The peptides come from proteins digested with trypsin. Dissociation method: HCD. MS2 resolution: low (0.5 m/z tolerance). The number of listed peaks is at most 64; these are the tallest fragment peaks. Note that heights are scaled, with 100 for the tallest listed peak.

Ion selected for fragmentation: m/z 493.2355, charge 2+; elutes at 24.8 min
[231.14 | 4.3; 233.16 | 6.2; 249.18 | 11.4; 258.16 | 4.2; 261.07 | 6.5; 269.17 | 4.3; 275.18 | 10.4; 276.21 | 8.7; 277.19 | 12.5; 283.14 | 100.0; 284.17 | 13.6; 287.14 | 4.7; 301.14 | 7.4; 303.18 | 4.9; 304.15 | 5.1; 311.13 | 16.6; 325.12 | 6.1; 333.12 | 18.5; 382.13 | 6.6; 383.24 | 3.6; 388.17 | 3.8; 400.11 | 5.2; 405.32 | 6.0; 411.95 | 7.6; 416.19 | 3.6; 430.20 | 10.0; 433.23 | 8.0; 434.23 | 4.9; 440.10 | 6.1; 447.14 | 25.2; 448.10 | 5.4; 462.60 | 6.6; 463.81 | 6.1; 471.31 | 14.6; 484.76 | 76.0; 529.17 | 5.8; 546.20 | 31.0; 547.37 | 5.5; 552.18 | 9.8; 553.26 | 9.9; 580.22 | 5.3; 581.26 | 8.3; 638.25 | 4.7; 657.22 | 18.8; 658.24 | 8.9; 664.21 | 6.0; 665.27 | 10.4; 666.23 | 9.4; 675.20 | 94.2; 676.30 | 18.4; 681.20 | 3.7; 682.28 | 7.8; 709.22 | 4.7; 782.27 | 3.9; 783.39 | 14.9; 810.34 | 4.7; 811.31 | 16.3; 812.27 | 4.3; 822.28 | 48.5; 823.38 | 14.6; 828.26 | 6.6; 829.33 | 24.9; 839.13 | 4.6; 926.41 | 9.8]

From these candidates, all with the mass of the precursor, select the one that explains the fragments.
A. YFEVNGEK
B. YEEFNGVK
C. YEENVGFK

A, which is YFEVNGEK.

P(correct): 99%
Fragment assignments:
| m/z | ion |
|---|---|
| 258.16 | y2-H2O |
| 283.14 | a2 |
| 311.13 | b2 |
| 333.12 | y3 |
| 430.20 | y4-NH3 |
| 440.10 | b3 |
| 447.14 | y4 |
| 448.10 | y4 isotope |
| 529.17 | y5-NH3 |
| 546.20 | y5 |
| 547.37 | y5 isotope |
| 657.22 | y6-H2O |
| 675.20 | y6 |
| 676.30 | y6 isotope |
| 682.28 | a6 |
| 811.31 | a7 |
| 822.28 | y7 |
| 823.38 | y7 isotope |